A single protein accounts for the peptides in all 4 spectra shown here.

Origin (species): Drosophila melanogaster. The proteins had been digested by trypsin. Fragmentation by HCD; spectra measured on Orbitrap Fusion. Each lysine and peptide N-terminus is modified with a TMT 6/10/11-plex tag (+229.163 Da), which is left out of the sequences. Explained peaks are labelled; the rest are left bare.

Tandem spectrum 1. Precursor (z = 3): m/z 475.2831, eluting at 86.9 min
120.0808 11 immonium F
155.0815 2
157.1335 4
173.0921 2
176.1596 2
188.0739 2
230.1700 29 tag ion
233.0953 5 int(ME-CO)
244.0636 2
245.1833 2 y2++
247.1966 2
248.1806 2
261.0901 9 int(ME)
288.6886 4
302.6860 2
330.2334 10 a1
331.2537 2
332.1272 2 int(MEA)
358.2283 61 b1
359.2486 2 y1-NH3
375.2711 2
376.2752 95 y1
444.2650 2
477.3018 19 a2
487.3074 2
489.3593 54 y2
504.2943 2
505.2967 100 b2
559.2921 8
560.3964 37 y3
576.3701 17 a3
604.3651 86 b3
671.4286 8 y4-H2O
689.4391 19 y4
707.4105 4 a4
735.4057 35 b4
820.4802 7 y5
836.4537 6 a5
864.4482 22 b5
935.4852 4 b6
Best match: QFVMEALK
ID confidence: 0.99
Could also be: none in contention

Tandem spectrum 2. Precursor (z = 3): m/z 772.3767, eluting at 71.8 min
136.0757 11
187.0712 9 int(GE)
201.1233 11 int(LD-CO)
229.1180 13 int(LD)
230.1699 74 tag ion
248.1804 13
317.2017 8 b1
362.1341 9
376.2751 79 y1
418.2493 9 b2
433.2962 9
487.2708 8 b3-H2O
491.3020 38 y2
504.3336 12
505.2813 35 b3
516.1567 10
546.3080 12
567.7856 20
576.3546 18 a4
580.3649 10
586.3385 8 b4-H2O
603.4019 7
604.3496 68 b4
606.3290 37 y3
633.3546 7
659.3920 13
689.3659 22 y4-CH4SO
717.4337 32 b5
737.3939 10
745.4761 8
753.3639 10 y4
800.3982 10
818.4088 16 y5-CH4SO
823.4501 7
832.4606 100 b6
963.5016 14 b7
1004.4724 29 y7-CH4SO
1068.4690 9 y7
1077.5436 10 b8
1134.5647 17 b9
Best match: STSVLDMNGLGEEM(+15.99)DDK
ID confidence: 0.99
Could also be: none in contention

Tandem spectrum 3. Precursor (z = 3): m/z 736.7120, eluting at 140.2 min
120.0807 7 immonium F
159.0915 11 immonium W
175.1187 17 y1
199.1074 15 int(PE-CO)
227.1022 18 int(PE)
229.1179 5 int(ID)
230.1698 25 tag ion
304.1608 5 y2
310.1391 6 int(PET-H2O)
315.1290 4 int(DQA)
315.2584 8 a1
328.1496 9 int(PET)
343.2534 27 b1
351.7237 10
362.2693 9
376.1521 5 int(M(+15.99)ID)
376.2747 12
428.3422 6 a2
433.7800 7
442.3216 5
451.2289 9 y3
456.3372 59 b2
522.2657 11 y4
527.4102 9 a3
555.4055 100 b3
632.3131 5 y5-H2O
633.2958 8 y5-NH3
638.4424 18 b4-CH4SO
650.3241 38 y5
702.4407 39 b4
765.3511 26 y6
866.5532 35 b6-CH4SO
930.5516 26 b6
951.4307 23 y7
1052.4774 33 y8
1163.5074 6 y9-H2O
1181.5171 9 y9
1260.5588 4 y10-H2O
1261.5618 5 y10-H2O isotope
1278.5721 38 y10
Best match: LLVM(+15.99)IDPETWDQAFER
ID confidence: 0.99
Could also be: none in contention

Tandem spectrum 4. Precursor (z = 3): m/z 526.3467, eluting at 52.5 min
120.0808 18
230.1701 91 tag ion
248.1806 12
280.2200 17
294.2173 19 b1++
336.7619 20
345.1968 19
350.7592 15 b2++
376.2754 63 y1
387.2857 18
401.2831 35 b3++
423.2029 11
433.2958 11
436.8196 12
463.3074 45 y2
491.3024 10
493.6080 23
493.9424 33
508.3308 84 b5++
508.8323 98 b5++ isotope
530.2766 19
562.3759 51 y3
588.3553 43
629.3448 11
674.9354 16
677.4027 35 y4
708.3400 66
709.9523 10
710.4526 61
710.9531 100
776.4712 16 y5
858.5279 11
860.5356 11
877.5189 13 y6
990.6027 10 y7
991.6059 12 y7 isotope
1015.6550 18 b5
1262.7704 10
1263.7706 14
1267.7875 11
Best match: KLTVDVSK
ID confidence: 0.99
Could also be: none in contention

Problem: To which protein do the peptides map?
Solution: Ryanodine receptor (RyR, Q24498).